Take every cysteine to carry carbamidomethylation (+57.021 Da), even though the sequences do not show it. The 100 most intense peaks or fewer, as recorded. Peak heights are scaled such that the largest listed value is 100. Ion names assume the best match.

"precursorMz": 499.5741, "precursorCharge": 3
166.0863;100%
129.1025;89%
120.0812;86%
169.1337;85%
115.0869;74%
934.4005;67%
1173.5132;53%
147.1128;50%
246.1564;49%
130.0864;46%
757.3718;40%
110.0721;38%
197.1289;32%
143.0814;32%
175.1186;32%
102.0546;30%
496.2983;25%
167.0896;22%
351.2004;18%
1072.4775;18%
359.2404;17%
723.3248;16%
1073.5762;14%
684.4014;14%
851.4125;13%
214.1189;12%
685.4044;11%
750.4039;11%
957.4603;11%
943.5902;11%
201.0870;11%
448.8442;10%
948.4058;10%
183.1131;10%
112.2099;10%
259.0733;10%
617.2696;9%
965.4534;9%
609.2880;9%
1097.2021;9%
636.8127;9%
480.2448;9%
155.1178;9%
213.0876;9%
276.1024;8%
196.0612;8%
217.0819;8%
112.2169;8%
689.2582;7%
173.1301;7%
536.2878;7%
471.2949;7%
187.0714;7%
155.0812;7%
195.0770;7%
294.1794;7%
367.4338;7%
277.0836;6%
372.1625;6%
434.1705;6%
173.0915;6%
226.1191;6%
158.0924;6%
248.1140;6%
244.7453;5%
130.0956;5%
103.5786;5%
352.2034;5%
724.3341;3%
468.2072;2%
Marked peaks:
y1	147.1128
y2	294.1794
y3	351.2004
y4	480.2448
y5	609.2880
y6	723.3248
y7	851.4125
y8	965.4534
b2	143.0814
y1-H2O	129.1025
y1-NH3	130.0864
a2	115.0869
immonium E	102.0546
immonium F	120.0812
y3 iso1	352.2034
y6 iso1	724.3341
Likeliest peptide: AAEM(ox)LNKNEEGFK (0.99)
Mods: oxidation on M4
Molecular formula: C63H101N17O23S
Explained intensity: 35%
Cleavages seen: 9 of 12
Order not fixed by the main ion series: E3-L5

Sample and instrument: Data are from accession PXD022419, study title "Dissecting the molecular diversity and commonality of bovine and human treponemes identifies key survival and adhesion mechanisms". Experimental condition: organism: Treponema pedis; material: cell pellet. The proteins were cleaved with trypsin. The instrument in this experiment was Q Exactive.